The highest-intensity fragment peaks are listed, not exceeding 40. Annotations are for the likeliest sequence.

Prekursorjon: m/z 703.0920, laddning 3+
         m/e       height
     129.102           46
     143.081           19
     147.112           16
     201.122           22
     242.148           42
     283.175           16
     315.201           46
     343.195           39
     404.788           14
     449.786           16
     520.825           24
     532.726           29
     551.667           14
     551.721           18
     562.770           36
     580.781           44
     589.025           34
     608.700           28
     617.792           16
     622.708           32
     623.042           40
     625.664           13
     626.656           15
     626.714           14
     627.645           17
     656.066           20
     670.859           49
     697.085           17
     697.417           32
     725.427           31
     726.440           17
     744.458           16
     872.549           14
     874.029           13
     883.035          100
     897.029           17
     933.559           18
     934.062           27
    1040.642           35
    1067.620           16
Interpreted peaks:
y1 +K	147.112
y3 +PA	315.201
y7	744.458
y8 +K	872.549
y10 +PA	1040.642
y10^2	520.825
y18^2	883.035
y19^2 +T	933.559
y19^3	622.708
b2 +AA	143.081
b3 +V	242.148
b4 +T	343.195
b12	1067.620
b19^2	897.029
y1-18	129.102
y2-17	201.122
y18-18^2	874.029
precursor-18^3	697.085
precursor-17^3	697.417
internal-PGK	283.175
y19^3 M+1	623.042
y19^2 M+1	934.062
Candidate peptides:
1. AAVTPGKKAAATPAKKTVTPAK, probability 0.90
Mods: none
Calculated mass: 2106.2525 Da
Precursor error: +0.8 ppm
Share of listed intensity explained: 60%
Bond coverage: 8 of 21
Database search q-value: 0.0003
Protein match: Nucleolin (NCL, P19338)
Protein positions: 81-102
Taxon: Homo sapiens
Measured neutral mass: 2106.254 Da
Order not fixed by the main ion series: P5-T12, P13-A14, K16-T19, P20-A21

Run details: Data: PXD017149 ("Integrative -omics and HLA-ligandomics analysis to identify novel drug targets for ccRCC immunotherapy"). The sample under study is from Homo sapiens. Sample details: material: tumor tissue; clinical group: clear cell renal cell carcinoma; extract: HLA class II peptides (Tü39 and L243 immunoprecipitation). Data were acquired on peptides that had not been treated with a protease. Instrument: LTQ Orbitrap, HCD.